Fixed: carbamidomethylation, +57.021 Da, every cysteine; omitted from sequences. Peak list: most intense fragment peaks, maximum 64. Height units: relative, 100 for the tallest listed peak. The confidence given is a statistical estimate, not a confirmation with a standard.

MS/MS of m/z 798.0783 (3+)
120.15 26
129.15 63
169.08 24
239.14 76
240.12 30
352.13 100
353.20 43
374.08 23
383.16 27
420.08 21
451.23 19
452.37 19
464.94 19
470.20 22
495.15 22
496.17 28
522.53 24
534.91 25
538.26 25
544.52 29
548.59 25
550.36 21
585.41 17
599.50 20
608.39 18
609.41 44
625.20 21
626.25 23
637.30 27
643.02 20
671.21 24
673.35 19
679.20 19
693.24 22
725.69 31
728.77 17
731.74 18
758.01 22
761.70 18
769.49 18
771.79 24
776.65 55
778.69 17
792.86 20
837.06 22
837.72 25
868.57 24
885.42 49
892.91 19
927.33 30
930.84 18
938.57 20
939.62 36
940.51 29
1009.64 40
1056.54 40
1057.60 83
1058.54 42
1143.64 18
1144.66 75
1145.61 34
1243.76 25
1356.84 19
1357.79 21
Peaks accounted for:
| m/z | ion |
|---|---|
| 383.16 | y3 +HAR |
| 496.17 | y4 +I |
| 609.41 | y5 +L |
| 837.72 | y7 +DI |
| 938.57 | y8 +T |
| 1009.64 | y9 +A |
| 625.20 | b5 |
| 778.69 | b15(2+) |
| 892.91 | b17(2+) +DI |
| 608.39 | b5-NH3 |
| 769.49 | b15-H2O(2+) |
| 120.15 | imm(F) |
Peptide matches:
- IM[Oxidation]VHQPSGGFQGQATDILIHAR (prob. 90%)
PTMs: oxidation on M2
Chemical formula: C104H166N32O31S
Calculated monoisotopic mass: 2391.2117 Da
Precursor error: +0.6 ppm
Explained intensity: 16%
Cleavages seen: 7 of 21
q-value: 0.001
From protein: ATP-dependent Clp protease proteolytic subunit (clpP, A9W5F5)
Protein positions: 129-150
Observed mass: 2391.213 Da

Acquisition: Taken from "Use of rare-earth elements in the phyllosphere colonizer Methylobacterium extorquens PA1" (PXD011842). The sample material stems from Methylorubrum extorquens PA1. Sample details: strain: PA1; material: bacterial cells. Protease for the digest: trypsin. MS/MS on Orbitrap Fusion, fragmentation by HCD. Fragment masses are of low resolution, good to about 0.5 m/z.